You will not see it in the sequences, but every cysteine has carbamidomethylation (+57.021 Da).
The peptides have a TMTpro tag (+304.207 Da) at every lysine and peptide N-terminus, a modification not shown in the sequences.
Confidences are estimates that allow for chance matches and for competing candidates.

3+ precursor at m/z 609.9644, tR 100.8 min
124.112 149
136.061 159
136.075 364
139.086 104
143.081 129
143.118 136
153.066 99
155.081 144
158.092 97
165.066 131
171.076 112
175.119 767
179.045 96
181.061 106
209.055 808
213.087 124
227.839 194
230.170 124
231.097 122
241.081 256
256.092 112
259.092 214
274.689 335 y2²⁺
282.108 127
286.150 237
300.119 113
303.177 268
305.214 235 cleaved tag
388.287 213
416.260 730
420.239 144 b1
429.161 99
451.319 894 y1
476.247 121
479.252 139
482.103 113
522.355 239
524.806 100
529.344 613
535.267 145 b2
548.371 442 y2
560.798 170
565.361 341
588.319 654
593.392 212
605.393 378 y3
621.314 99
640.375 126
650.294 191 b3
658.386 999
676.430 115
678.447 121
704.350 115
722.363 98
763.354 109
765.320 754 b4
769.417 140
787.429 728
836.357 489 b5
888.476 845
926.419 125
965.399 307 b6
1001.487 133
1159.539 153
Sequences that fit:
  DDDDAEEEGPK - 99%
Molecular formula: C63[13C]14H120N14[15N]4O32; Calculated mass: 1826.8667 Da; Error: +2.5 ppm; Share of listed intensity explained: 25%; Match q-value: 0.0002; From protein: Ribosome quality control complex subunit TCF25 (TCF25, Q9BQ70); Location: 30-40; Organism: Homo sapiens; Order not fixed by the main ion series: none
Looks chimeric with: DNSTM(+15.99)GYM(+15.99)AAK (3+, m/z 610.31): y2 = 522.36; y3 = 593.39; b3 = 621.31; b4 = 722.36; b6 = 926.42

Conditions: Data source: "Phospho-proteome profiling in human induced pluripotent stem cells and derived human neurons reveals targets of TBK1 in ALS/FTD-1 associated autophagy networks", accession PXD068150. This sample is of Homo sapiens origin. Experimental condition: method: TMTpro 18-plex, Orbitrap HCD MS2. Digest: trypsin. Fragmentation | HCD.